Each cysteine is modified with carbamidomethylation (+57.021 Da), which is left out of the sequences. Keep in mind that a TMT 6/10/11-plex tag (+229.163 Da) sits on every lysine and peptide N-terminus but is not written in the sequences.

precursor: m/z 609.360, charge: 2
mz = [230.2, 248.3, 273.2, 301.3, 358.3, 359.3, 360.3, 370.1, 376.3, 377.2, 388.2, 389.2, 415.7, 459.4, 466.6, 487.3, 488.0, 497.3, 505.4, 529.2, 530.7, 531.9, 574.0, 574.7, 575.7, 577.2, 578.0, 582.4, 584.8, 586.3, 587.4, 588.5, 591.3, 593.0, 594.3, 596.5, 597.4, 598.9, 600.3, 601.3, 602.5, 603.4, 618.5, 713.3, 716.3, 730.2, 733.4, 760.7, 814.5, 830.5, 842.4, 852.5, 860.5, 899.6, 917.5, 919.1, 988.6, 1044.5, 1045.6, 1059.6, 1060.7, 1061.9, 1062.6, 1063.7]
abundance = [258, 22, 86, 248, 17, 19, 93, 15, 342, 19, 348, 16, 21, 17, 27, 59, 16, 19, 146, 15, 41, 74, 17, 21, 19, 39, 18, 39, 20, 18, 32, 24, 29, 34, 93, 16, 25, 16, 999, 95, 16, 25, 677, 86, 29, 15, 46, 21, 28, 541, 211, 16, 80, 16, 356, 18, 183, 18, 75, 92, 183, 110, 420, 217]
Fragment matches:
mz,ion
273.2,a1
301.3,b1
360.3,a2
376.3,y1
377.2,y1 isotope
388.2,b2
389.2,b2 isotope
487.3,y2-H2O
505.4,y2
582.4,b4-H2O
618.5,y3
713.3,b5
716.3,y4-NH3
733.4,y4
814.5,a6
830.5,y5
842.4,b6
917.5,y6
Peptide call: ASPDIEK - very strong
Formula: C48[13C]8H94N10[15N]2O17
Bond coverage: 6 of 6
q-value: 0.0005
Taxon: Paratrimastix pyriformis
Order not fixed by the main ion series: none

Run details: Sample: Paratrimastix pyriformis. Recorded for this sample: material: cells; tmt channels: differential centrifugation subcellular fractions (LOPIT). Proteins were subjected to digestion with trypsin. MS/MS on Orbitrap Fusion, fragmentation by CID. The fragment scans are low resolution (about ±0.5 m/z).